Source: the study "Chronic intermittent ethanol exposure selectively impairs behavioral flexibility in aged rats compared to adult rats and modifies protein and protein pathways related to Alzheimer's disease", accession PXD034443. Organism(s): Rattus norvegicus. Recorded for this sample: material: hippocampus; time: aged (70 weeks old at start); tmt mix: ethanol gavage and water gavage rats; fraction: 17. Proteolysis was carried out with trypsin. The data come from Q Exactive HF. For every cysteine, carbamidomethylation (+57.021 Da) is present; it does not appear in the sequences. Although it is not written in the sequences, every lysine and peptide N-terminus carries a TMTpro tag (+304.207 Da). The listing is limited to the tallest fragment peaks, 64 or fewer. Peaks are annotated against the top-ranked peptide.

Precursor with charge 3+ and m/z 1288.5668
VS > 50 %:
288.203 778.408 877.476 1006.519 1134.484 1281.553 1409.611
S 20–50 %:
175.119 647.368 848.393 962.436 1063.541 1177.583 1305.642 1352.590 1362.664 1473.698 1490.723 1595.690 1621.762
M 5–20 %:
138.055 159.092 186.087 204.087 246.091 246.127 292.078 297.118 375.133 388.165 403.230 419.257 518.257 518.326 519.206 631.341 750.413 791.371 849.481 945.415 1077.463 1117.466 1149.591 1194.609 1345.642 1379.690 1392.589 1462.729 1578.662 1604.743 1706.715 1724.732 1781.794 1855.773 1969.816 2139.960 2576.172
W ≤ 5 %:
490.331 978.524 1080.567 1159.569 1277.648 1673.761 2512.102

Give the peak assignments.
175.119 is y1 +R, 288.203 is y2 +I, 403.230 is y3 +D, 518.257 is y4 +D, 631.341 is y5 +L, 791.371 is y6 +C, 848.393 is y7 +G, 962.436 is y8 +N, 1077.463 is y9 +D, 1134.484 is y10 +G, 1281.553 is y11 +F, 1352.590 is y12 +A, 1409.611 is y13 +G, 1595.690 is y14 +W, 1724.732 is y15 +E, 1855.773 is y16 +M, 1969.816 is y17 +N, 419.257 is b1 +N, 518.326 is b2 +V, 647.368 is b3 +E, 778.408 is b4 +M, 877.476 is b5 +V, 1006.519 is b6 +E, 1063.541 is b7 +G, 1177.583 is b8 +N, 1305.642 is b9 +Q, 1362.664 is b10 +G, 1490.723 is b11 +Q, 1621.762 is b12 +M, 1781.794 is b13 +C, 2139.960 is b16 +INM, 2512.102 is b19 +EWG, 945.415 is y8-NH3, 1117.466 is y10-NH3, 1392.589 is y13-NH3, 1578.662 is y14-NH3, 1706.715 is y15-H2O, 1159.569 is b8-H2O, 1345.642 is b10-NH3, 1473.698 is b11-NH3, 1604.743 is b12-NH3, 490.331 is a2, 750.413 is a4, 849.481 is a5, 978.524 is a6, 1149.591 is a8, 1277.648 is a9, 1462.729 is a11, 186.087 is int(QG), 246.091 is int(NM), 292.078 is int(MC), 375.133 is int(NME), 388.165 is int(CIN), 519.206 is int(MCIN), 159.092 is W immonium

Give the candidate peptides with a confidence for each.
{"NVEMVEGNQGQMCINMEWGAFGDNGCLDDIR": "firm"}

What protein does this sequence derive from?
Hexokinase-1 (Hk1, P05708), residues 692 to 722.

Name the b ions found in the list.
b1, b2, b3, b4, b5, b6, b7, b8, b9, b10, b11, b12, b13, b16 and b19.

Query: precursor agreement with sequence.
-0.4 ppm, based on a calculated m/z of 1288.5674.